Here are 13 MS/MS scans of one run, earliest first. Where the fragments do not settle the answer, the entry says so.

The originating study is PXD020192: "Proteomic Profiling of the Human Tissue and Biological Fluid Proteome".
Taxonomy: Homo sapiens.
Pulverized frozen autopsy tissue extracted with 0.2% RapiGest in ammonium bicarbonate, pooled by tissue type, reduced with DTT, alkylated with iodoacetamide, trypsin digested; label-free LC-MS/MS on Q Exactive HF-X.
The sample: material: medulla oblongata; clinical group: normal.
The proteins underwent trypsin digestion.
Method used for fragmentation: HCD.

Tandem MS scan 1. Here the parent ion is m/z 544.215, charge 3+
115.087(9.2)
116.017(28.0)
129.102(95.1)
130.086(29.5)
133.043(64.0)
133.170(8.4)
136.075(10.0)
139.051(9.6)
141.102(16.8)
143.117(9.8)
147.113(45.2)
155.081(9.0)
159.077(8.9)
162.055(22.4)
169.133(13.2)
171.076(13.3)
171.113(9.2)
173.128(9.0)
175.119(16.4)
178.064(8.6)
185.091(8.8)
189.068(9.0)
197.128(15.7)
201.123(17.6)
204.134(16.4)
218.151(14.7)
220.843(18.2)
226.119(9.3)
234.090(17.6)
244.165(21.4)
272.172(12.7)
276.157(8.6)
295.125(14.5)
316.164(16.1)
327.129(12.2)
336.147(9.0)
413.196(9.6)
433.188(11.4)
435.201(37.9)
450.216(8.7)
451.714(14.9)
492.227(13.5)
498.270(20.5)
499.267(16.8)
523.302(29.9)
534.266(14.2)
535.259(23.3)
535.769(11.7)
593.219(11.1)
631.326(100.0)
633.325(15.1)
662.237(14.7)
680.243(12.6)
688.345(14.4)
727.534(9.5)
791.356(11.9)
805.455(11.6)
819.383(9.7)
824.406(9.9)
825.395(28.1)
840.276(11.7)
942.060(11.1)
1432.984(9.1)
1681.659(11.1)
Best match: (cam)-KSC(cam)C(cam)SC(cam)C(cam)PVGC(cam)AK [fair]
Fragment matches: 631.326 is y6 | 129.102 is y1-H2O | 133.043 is imm(C(cam)) | 147.113 is y1 | 435.201 is y4 | 130.086 is y1-NH3 | 201.123 is y2-NH3 | 316.164 is y6++ | 218.151 is y2 | 662.237 is b5-H2O | 534.266 is y5 | 680.243 is b5 | 791.356 is y7 | 840.276 is b6 | 433.188 is b3 | 593.219 is b4

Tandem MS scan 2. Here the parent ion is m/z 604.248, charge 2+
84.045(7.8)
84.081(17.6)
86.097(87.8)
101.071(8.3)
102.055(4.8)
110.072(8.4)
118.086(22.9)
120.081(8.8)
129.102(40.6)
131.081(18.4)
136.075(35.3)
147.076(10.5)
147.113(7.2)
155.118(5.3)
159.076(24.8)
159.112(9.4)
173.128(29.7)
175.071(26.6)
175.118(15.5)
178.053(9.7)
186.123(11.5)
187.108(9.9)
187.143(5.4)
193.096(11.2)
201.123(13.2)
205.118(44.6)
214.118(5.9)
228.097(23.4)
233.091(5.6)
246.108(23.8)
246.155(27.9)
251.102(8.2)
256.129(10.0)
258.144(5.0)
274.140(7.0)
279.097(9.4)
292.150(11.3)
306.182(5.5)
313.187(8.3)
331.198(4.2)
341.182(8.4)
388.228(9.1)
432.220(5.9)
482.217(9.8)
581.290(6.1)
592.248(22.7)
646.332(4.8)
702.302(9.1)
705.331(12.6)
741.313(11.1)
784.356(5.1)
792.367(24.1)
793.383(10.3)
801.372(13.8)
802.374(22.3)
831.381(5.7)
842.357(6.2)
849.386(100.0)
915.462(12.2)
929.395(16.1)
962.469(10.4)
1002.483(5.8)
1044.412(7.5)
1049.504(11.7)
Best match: YDSTC(cam)VFC(cam)R [good]
Intensity explained: 13%; Species: Homo sapiens
Fragment matches: 136.075 is imm(Y) | 929.395 is y7 | 175.118 is y1 | 741.313 is y5 | 482.217 is y3 | 279.097 is b2 | 120.081 is imm(F) | 251.102 is a2 | 1044.412 is y8 | 842.357 is y6 | 581.290 is y4

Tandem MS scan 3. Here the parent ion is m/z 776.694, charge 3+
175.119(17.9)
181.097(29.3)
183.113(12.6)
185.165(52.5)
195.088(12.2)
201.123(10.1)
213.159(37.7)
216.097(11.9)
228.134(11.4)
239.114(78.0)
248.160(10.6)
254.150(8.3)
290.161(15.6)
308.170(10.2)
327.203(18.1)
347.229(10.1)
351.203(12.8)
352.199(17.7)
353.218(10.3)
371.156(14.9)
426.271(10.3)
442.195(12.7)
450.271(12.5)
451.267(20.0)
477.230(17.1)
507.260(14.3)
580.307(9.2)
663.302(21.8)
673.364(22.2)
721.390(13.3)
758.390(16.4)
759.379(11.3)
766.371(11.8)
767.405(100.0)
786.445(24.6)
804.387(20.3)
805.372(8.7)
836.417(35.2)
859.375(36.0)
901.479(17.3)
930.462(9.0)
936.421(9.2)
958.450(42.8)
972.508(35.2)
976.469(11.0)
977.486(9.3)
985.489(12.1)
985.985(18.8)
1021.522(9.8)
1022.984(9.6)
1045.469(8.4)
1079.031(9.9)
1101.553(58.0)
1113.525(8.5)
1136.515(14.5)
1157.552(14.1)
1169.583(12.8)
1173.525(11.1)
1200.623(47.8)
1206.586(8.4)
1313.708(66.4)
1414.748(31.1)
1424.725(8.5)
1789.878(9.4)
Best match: EDDRETLVSQC(cam)RDTLC(cam)VTK selected as M+3 [tentative]; else EDDRETLVSQ(deam)C(cam)RDTLC(cam)VTK selected as M+2 [tentative]
Species: Homo sapiens
Fragment matches, taking the likeliest candidate: 958.450 is b8 | 859.375 is b7 | 836.417 is y7 | 352.199 is y6-H2O++ | 507.260 is y4 | 721.390 is y6 | 1173.525 is b10 | 248.160 is y2 | 347.229 is y3 | 1045.469 is b9

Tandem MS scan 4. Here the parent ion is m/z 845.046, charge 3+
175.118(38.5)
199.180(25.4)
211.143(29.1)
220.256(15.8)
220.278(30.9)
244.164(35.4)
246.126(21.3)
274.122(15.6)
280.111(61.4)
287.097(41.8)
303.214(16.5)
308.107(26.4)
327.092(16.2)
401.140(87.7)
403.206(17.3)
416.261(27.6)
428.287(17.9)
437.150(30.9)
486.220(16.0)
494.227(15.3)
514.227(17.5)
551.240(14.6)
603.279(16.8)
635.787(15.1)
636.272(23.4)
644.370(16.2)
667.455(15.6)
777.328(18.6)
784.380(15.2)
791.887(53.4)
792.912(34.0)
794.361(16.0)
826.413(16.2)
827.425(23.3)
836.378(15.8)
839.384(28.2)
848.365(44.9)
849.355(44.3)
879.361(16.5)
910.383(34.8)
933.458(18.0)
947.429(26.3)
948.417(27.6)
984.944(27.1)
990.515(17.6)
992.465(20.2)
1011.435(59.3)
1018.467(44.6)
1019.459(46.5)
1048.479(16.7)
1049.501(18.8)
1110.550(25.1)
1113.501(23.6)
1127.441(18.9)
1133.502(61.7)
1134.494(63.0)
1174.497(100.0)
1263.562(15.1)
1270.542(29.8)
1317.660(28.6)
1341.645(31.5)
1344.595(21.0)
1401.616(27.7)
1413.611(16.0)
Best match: C(cam)FEKNEAIQ(deam)AAHDAVAQEGQC(cam)R [fair]
Fragment matches: 1174.497 is b10-H2O | 1133.502 is y10 | 280.111 is a2 | 848.365 is y7 | 1018.467 is y9 | 175.118 is y1 | 437.150 is b3 | 1270.542 is y11 | 839.384 is p-NH3+++ | 984.944 is y18++ | 308.107 is b2 | 947.429 is y8 | 1113.501 is y20++ | 992.465 is b8 | 777.328 is y6 | 879.361 is b7 | 274.122 is b4-H2O++ | 635.787 is y11++ | 1263.562 is b11

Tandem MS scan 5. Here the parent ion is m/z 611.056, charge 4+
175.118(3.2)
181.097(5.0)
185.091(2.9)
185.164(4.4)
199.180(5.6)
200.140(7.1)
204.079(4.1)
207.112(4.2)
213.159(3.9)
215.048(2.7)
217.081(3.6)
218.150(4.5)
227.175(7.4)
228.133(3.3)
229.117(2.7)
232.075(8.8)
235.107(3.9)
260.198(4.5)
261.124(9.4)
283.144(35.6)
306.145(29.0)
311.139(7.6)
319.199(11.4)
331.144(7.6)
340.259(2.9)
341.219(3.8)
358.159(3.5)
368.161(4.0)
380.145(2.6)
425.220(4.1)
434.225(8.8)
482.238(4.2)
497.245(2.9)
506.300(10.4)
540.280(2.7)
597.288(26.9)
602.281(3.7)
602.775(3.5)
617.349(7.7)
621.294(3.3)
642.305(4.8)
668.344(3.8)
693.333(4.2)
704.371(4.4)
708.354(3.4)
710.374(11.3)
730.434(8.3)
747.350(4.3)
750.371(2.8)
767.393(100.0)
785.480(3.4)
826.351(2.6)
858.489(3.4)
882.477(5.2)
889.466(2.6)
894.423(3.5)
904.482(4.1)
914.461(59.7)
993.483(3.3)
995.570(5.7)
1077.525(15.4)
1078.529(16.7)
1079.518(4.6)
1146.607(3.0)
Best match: MSELEKAM(ox)VALIDVFHQYSGR selected as M+1 [speculative]; else M(ox)SELEKAMVALIDVFHQYSGR selected as M+1 [speculative]
Fragment matches, taking the likeliest candidate: 747.350 is y6 | 482.238 is y4 | 894.423 is y7 | 993.483 is y8 | 175.118 is y1 | 497.245 is y8++

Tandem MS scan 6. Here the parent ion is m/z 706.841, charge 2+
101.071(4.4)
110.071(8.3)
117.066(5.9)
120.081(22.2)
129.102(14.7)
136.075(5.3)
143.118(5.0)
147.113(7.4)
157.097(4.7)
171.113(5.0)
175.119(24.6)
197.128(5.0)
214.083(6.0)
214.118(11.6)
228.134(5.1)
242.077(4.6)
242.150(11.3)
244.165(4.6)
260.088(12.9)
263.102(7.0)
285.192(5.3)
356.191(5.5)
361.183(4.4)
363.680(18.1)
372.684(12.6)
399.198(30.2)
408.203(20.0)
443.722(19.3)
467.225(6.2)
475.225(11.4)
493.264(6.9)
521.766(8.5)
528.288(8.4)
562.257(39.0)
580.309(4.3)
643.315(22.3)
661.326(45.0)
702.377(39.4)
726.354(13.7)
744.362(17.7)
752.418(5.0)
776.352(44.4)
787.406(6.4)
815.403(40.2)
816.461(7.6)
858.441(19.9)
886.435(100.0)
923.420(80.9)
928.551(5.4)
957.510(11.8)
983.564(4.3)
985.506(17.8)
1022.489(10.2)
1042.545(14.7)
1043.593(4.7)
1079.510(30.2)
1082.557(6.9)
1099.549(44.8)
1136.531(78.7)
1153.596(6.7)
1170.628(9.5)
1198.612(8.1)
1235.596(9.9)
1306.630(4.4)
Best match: (cam)-SDAGC(cam)LYELTVK [speculative]; else SD(cam)AGC(cam)LYELTVK [speculative]
Fragment matches, taking the likeliest candidate: 129.102 is y1-H2O | 260.088 is b2 | 147.113 is y1 | 1082.557 is y9 | 1153.596 is y10 | 117.066 is a1 | 136.075 is imm(Y) | 752.418 is y6 | 242.077 is b2-H2O

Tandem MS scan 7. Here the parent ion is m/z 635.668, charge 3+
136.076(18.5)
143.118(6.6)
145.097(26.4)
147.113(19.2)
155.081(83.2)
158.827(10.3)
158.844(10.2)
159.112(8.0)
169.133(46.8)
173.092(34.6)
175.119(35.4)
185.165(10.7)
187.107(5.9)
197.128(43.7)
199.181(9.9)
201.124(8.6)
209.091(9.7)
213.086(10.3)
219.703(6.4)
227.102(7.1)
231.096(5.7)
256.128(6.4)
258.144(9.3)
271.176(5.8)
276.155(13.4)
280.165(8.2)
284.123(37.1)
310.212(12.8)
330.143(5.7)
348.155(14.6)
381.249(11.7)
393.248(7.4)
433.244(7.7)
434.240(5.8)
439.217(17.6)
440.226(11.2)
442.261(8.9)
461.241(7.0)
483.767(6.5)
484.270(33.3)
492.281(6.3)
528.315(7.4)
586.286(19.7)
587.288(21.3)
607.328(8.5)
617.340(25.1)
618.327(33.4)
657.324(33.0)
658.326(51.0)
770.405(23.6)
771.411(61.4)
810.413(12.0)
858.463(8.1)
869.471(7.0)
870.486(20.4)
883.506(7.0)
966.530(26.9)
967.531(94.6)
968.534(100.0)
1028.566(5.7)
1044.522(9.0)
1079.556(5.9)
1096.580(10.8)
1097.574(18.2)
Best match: TAIGDVVNHDPAVGDRLR [tentative]
Fragment matches: 155.081 is b2-H2O | 284.123 is int. DPA | 175.119 is y1 | 173.092 is b2 | 145.097 is a2 | 770.405 is b8 | 587.288 is b12-NH3++ | 810.413 is y15++ | 442.261 is y8++ | 280.165 is y4++ | 883.506 is y8 | 271.176 is y2-NH3

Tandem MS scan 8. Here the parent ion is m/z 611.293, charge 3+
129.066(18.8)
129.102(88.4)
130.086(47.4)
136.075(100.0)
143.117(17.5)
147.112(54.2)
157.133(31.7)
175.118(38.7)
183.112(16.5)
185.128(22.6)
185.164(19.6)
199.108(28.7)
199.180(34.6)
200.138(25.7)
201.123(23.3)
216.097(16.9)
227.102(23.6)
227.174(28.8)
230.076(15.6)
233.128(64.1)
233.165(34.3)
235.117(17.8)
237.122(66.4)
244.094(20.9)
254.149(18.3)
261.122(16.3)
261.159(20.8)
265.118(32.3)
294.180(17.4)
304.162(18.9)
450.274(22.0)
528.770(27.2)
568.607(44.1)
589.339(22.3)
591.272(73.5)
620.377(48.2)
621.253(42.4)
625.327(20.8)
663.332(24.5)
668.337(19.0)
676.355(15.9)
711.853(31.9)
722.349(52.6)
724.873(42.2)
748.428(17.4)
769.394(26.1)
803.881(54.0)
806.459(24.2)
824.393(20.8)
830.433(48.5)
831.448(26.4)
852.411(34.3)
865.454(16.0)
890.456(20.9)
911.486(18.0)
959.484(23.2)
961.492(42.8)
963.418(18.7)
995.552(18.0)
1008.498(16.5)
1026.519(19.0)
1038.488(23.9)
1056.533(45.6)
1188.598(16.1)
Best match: GAPYC(cam)EKDYQGLFGVK [firm]
Intensity explained: 32%; Species: Homo sapiens
Fragment matches: 136.075 is imm(Y) | 129.102 is y1-H2O | 147.112 is y1 | 803.881 is y13++ | 722.349 is y12++ | 620.377 is y6 | 130.086 is y1-NH3 | 568.607 is y14+++ | 852.411 is y14++ | 450.274 is y4 | 1026.519 is y9 | 129.066 is b2 | 911.486 is y8 | 748.428 is y7 | 1008.498 is y9-H2O

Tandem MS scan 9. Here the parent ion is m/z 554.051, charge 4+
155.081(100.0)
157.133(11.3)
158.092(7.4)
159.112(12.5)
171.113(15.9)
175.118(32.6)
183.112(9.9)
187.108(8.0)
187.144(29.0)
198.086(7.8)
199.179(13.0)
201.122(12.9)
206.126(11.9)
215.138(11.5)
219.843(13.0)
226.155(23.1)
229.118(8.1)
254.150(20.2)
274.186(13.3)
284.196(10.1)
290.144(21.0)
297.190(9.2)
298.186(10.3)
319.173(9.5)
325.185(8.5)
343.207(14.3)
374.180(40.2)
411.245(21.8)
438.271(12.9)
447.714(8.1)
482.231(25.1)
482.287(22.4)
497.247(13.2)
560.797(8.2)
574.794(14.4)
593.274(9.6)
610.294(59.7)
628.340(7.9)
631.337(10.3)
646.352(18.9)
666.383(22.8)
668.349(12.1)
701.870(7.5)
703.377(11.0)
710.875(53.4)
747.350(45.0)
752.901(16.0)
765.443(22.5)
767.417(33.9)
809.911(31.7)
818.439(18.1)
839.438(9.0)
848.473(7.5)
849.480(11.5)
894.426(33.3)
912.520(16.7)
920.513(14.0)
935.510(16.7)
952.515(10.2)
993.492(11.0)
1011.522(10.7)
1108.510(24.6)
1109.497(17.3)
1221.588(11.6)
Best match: (cam)-GQLRLEQEHLLEDIAHVR [fair]
Fragment matches: 175.118 is y1 | 809.911 is b13++ | 482.287 is y4 | 411.245 is y3 | 574.794 is b9++ | 274.186 is y2 | 206.126 is y3++ | 993.492 is b8-H2O | 1011.522 is b8 | 298.186 is y5++ | 631.337 is b10++ | 952.515 is y8 | 839.438 is y7 | 158.092 is y1-NH3

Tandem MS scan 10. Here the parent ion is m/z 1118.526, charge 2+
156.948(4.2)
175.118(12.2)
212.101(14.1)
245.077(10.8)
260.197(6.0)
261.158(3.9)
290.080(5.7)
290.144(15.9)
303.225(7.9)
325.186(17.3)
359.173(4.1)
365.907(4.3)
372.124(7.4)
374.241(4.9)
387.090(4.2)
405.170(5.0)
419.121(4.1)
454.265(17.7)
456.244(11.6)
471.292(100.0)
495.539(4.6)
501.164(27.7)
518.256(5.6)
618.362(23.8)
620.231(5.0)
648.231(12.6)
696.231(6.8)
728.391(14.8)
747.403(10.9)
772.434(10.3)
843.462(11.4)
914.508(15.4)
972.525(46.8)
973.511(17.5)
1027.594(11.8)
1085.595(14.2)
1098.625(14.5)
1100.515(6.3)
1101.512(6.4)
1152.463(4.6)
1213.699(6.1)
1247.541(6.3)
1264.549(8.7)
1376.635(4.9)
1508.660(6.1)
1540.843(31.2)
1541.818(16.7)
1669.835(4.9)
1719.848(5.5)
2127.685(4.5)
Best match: YNC(cam)EEPTEKLPFPIIDDR [firm]
Intensity explained: 47%; Species: Homo sapiens
Fragment matches: 471.292 is int. FPII | 972.525 is y8 | 1540.843 is y13 | 290.144 is y2 | 728.391 is y6 | 1085.595 is y9 | 175.118 is y1 | 456.244 is int. PTEK | 1264.549 is b10 | 696.231 is b5 | 1247.541 is b10-NH3 | 1213.699 is y10 | 1508.660 is b12 | 518.256 is y4 | 405.170 is y3 | 419.121 is int. C(cam)EE

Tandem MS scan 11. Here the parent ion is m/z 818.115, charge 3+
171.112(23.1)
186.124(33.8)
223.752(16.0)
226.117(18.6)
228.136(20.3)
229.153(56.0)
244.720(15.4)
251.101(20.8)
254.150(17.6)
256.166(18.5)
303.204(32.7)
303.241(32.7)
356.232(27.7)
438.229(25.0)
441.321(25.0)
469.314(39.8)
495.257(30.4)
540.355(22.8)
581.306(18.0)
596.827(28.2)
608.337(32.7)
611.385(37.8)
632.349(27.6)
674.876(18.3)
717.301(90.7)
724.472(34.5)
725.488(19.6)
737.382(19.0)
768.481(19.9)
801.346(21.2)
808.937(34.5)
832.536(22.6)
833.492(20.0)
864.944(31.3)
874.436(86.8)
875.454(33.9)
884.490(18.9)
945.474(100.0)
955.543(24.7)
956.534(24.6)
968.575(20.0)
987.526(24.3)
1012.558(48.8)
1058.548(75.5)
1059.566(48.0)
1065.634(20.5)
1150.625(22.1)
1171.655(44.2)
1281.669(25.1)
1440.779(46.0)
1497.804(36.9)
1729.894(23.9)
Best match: (cam)-KGLIAAIC(cam)AGPTALLAHEIGFGSK [fair]
Fragment matches: 945.474 is y9 | 874.436 is y8 | 1058.548 is y10 | 1012.558 is b10 | 1440.779 is y14 | 1171.655 is y11 | 469.314 is b4 | 611.385 is b6 | 1497.804 is y15 | 724.472 is b7 | 186.124 is b1 | 608.337 is y6 | 864.944 is y17++ | 495.257 is y5 | 596.827 is b12-H2O++ | 356.232 is b3 | 632.349 is b13-H2O++ | 438.229 is y4 | 441.321 is a4 | 955.543 is b9 | 171.112 is int. GL | 540.355 is b5 | 737.382 is y7 | 884.490 is b8 | 226.117 is b2-NH3 | 256.166 is int. IAA

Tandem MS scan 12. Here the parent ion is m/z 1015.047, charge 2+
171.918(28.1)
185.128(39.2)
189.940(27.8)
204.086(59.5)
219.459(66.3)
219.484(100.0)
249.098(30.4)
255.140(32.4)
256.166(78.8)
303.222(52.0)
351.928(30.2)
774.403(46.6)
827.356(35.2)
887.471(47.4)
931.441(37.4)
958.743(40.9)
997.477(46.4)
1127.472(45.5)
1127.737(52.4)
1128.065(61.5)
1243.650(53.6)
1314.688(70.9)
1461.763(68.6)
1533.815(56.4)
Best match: IAALQAFADQLIAAGH(cam)YAK [speculative]
Fragment matches: 256.166 is b3 | 1314.688 is y12 | 1461.763 is y13 | 1243.650 is y11 | 887.471 is y8 | 774.403 is y7 | 185.128 is b2

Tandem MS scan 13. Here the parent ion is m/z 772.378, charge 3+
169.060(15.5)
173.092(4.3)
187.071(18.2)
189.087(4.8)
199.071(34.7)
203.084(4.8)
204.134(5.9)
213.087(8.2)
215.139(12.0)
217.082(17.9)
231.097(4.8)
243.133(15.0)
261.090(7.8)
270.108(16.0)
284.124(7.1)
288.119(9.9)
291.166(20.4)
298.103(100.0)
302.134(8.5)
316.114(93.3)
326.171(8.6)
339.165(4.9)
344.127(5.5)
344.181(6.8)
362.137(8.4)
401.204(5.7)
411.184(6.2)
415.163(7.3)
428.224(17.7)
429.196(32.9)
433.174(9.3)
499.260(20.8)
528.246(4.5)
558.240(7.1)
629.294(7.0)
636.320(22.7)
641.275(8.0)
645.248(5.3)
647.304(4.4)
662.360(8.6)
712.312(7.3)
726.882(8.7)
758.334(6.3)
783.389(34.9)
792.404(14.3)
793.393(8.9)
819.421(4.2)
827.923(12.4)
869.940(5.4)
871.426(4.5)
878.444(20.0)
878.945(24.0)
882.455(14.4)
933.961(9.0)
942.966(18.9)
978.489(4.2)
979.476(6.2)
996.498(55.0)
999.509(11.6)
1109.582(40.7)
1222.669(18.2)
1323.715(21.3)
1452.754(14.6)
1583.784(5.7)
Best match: ESIVKDFAARC(cam)GM(ox)ILQEAMK selected as M+2 [speculative]; else ESIVKDFAARC(cam)GMILQEAM(ox)K selected as M+2 [speculative]
Fragment matches, taking the likeliest candidate: 199.071 is b2-H2O | 942.966 is y16++ | 217.082 is b2 | 933.961 is y16-H2O++ | 979.476 is y8 | 401.204 is b7-H2O++ | 189.087 is a2 | 819.421 is b7